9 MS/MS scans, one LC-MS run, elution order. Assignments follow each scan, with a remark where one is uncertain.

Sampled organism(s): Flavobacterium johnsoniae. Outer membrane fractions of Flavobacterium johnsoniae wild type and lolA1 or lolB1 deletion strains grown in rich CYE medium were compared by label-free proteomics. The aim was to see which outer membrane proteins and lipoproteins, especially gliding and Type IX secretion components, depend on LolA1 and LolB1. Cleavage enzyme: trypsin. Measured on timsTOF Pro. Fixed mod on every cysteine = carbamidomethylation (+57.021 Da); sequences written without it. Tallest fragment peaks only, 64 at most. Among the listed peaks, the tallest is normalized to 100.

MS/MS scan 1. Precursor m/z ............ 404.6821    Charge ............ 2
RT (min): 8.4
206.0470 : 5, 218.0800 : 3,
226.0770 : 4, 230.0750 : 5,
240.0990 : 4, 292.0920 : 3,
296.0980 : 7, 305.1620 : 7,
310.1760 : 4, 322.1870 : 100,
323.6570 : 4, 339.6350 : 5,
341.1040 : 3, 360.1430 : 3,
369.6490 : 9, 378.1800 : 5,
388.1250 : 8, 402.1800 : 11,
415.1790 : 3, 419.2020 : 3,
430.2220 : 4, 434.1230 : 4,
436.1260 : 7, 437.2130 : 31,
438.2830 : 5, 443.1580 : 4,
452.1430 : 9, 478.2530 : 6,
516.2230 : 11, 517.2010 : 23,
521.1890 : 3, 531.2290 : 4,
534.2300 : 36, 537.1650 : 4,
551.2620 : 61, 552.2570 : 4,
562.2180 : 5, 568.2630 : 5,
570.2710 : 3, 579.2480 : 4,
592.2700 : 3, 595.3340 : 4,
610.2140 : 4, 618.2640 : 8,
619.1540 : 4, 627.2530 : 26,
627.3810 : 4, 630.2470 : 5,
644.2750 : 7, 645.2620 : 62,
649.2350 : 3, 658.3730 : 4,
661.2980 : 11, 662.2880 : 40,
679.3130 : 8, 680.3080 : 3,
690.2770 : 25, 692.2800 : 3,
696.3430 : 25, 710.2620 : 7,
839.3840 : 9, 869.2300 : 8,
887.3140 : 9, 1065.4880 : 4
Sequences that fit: not identified

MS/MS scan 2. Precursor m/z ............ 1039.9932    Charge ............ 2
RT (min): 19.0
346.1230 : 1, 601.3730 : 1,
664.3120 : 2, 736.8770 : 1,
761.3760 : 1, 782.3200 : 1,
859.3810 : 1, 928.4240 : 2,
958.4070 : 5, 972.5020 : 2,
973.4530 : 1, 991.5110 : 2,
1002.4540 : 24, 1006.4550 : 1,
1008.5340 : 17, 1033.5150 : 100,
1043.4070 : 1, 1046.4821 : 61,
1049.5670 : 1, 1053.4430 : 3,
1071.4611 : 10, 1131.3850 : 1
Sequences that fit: no reliable match

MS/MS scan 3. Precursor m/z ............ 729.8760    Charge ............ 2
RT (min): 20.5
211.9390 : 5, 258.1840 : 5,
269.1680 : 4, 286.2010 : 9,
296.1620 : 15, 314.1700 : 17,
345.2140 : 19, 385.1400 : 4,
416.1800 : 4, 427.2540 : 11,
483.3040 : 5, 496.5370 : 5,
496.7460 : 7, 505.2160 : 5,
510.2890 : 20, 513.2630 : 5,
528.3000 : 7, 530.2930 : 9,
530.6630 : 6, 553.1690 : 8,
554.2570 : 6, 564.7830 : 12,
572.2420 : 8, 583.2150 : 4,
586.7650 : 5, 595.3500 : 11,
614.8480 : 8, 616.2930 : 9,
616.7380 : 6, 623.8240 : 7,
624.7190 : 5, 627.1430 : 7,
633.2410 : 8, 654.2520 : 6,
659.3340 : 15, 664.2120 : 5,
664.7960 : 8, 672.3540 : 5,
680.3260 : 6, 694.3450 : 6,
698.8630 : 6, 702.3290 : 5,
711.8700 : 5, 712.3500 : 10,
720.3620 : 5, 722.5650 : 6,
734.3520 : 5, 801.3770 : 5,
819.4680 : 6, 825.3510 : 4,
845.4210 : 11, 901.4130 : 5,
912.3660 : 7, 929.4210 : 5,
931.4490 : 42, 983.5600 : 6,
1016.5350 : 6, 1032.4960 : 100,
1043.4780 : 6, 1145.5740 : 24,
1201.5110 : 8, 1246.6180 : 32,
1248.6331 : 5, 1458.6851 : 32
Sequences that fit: no confident match

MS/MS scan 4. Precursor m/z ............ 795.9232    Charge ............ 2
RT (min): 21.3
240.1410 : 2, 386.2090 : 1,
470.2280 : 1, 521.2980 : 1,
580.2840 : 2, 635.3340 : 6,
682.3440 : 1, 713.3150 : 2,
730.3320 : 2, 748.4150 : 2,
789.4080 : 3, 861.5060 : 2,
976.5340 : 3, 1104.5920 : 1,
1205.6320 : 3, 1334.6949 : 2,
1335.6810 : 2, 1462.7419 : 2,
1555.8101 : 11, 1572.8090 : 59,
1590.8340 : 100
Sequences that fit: unassigned

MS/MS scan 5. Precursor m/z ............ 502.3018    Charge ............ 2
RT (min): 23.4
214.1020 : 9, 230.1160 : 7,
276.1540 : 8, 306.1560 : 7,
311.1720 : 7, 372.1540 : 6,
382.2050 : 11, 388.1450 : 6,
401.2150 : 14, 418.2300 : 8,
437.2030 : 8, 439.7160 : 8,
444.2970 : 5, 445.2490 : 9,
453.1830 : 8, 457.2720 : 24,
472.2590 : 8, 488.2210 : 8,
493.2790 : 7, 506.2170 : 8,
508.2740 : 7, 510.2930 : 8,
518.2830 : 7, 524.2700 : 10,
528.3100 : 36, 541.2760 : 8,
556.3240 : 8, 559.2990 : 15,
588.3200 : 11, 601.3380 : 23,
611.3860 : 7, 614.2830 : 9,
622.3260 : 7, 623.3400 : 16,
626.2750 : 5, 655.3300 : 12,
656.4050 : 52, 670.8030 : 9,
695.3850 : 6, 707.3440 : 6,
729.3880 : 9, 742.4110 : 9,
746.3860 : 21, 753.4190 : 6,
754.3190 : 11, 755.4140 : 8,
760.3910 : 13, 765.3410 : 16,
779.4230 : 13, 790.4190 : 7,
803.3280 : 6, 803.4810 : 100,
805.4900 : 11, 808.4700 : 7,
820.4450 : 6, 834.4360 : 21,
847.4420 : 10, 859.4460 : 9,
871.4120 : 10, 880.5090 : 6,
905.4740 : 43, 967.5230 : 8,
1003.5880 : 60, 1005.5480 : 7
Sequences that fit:
#1 SIFKAPNVK (more likely than not, 70%)
Marked peaks:
214.1020 : 9 "unknown", 230.1160 : 7 "unknown",
276.1540 : 8 "unknown", 306.1560 : 7 "unknown",
311.1720 : 7 "int(PNV)", 372.1540 : 6 "unknown",
382.2050 : 11 "unknown", 388.1450 : 6 "unknown",
401.2150 : 14 "unknown", 418.2300 : 8 "unknown",
437.2030 : 8 "unknown", 439.7160 : 8 "unknown",
444.2970 : 5 "unknown", 445.2490 : 9 "unknown",
453.1830 : 8 "unknown", 457.2720 : 24 "y4",
472.2590 : 8 "unknown", 488.2210 : 8 "unknown",
493.2790 : 7 "unknown", 506.2170 : 8 "unknown",
508.2740 : 7 "unknown", 510.2930 : 8 "unknown",
518.2830 : 7 "unknown", 524.2700 : 10 "unknown",
528.3100 : 36 "y5", 541.2760 : 8 "unknown",
556.3240 : 8 "unknown", 559.2990 : 15 "unknown",
588.3200 : 11 "unknown", 601.3380 : 23 "unknown",
611.3860 : 7 "unknown", 614.2830 : 9 "unknown",
622.3260 : 7 "unknown", 623.3400 : 16 "unknown",
626.2750 : 5 "unknown", 655.3300 : 12 "unknown",
656.4050 : 52 "y6", 670.8030 : 9 "unknown",
695.3850 : 6 "unknown", 707.3440 : 6 "unknown",
729.3880 : 9 "unknown", 742.4110 : 9 "unknown",
746.3860 : 21 "unknown", 753.4190 : 6 "unknown",
754.3190 : 11 "unknown", 755.4140 : 8 "unknown",
760.3910 : 13 "unknown", 765.3410 : 16 "unknown",
779.4230 : 13 "unknown", 790.4190 : 7 "unknown",
803.3280 : 6 "unknown", 803.4810 : 100 "y7",
805.4900 : 11 "unknown", 808.4700 : 7 "unknown",
820.4450 : 6 "unknown", 834.4360 : 21 "unknown",
847.4420 : 10 "unknown", 859.4460 : 9 "unknown",
871.4120 : 10 "unknown", 880.5090 : 6 "unknown",
905.4740 : 43 "unknown", 967.5230 : 8 "unknown",
1003.5880 : 60 "precursor", 1005.5480 : 7 "unknown"

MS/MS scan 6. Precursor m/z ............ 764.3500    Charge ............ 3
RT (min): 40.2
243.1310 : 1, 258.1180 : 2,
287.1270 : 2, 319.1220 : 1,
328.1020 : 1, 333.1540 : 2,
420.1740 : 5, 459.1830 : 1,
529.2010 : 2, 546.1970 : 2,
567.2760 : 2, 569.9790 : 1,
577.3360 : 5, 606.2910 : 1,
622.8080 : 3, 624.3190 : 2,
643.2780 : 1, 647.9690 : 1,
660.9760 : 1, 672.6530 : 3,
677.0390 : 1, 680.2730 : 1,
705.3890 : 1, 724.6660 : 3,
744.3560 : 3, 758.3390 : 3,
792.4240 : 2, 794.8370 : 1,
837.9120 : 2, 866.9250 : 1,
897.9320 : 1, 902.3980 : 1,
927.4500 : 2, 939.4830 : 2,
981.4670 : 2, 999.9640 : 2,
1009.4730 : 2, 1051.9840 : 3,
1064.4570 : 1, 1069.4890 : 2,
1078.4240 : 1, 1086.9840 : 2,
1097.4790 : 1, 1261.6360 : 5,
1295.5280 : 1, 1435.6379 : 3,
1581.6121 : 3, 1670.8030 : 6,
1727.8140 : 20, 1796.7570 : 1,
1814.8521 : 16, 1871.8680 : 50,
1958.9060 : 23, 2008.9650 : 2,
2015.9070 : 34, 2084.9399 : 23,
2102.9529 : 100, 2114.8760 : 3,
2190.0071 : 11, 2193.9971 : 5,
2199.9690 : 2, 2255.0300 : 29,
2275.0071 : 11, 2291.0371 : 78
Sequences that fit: no reliable match

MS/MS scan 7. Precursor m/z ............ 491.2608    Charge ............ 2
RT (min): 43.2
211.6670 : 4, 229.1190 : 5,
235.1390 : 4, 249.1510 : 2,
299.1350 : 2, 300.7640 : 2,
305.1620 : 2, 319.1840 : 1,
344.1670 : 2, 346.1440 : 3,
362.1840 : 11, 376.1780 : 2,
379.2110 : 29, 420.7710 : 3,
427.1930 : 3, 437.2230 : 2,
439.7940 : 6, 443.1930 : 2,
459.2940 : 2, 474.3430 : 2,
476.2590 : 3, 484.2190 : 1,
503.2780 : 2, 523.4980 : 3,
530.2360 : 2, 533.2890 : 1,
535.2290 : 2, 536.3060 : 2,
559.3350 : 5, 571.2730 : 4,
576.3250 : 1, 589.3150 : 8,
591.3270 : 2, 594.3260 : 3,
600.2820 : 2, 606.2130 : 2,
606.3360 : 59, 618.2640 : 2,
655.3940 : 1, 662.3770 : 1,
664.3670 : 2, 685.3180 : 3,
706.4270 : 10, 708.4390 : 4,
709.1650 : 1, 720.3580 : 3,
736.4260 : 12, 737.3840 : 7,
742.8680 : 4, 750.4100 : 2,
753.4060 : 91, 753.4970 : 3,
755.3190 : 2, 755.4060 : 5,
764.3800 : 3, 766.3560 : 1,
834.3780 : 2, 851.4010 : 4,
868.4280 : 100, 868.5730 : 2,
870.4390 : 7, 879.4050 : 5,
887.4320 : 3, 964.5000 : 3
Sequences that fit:
#1 IDFNLGFR (highly likely, 85%)
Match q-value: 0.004; Protein match: Probable potassium transport system protein Kup (kup, A5FAI5); Location: 541-548; Order taken from the database: N4-L5, G6-R8
Marked peaks:
211.6670 : 4 "unknown", 229.1190 : 5 "b2",
235.1390 : 4 "unknown", 249.1510 : 2 "unknown",
299.1350 : 2 "unknown", 300.7640 : 2 "unknown",
305.1620 : 2 "y2-NH3", 319.1840 : 1 "unknown",
344.1670 : 2 "unknown", 346.1440 : 3 "unknown",
362.1840 : 11 "y3-NH3", 376.1780 : 2 "unknown",
379.2110 : 29 "y3", 420.7710 : 3 "unknown",
427.1930 : 3 "unknown", 437.2230 : 2 "unknown",
439.7940 : 6 "unknown", 443.1930 : 2 "unknown",
459.2940 : 2 "unknown", 474.3430 : 2 "unknown",
476.2590 : 3 "unknown", 484.2190 : 1 "unknown",
503.2780 : 2 "unknown", 523.4980 : 3 "unknown",
530.2360 : 2 "unknown", 533.2890 : 1 "unknown",
535.2290 : 2 "unknown", 536.3060 : 2 "unknown",
559.3350 : 5 "unknown", 571.2730 : 4 "unknown",
576.3250 : 1 "unknown", 589.3150 : 8 "y5-NH3",
591.3270 : 2 "unknown", 594.3260 : 3 "unknown",
600.2820 : 2 "unknown", 606.2130 : 2 "unknown",
606.3360 : 59 "y5", 618.2640 : 2 "unknown",
655.3940 : 1 "unknown", 662.3770 : 1 "unknown",
664.3670 : 2 "unknown", 685.3180 : 3 "unknown",
706.4270 : 10 "unknown", 708.4390 : 4 "unknown",
709.1650 : 1 "unknown", 720.3580 : 3 "unknown",
736.4260 : 12 "unknown", 737.3840 : 7 "unknown",
742.8680 : 4 "unknown", 750.4100 : 2 "unknown",
753.4060 : 91 "y6", 753.4970 : 3 "unknown",
755.3190 : 2 "unknown", 755.4060 : 5 "unknown",
764.3800 : 3 "unknown", 766.3560 : 1 "unknown",
834.3780 : 2 "unknown", 851.4010 : 4 "y7-NH3",
868.4280 : 100 "y7", 868.5730 : 2 "unknown",
870.4390 : 7 "unknown", 879.4050 : 5 "unknown",
887.4320 : 3 "unknown", 964.5000 : 3 "unknown"

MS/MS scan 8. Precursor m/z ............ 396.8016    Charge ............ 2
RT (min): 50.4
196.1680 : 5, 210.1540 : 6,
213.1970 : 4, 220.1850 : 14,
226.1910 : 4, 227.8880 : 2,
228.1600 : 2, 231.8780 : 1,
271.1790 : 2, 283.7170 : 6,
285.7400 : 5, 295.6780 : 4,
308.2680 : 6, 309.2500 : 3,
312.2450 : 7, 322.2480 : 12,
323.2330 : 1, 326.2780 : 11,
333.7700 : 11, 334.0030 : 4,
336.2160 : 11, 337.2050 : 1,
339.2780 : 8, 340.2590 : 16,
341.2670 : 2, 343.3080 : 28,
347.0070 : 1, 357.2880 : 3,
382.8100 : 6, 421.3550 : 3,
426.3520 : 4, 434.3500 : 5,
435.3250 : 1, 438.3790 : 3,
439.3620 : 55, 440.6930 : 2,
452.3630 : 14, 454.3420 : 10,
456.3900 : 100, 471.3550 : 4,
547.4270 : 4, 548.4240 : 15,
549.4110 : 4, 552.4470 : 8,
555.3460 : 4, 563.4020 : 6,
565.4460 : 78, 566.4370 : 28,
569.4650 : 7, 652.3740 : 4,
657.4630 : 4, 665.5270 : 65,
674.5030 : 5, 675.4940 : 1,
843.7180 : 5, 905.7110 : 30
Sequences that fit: none found

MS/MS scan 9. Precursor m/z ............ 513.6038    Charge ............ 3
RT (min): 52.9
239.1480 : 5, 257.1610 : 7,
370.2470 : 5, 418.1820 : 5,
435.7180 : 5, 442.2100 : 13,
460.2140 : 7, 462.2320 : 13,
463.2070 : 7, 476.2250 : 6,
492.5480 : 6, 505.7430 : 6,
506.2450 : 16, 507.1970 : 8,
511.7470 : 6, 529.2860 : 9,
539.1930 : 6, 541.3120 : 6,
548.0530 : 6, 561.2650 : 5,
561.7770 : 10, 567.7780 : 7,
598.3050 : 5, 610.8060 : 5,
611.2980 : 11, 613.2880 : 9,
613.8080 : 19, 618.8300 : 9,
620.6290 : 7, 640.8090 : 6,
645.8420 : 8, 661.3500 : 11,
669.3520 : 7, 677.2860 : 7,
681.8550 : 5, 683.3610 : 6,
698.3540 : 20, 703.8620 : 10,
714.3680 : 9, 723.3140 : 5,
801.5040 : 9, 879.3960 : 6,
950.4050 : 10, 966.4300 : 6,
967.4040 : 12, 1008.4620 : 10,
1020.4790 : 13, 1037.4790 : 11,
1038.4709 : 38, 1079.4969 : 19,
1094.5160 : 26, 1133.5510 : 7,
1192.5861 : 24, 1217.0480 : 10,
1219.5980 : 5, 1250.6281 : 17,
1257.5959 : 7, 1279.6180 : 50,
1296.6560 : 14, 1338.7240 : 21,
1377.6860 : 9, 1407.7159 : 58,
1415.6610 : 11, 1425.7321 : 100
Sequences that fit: unassigned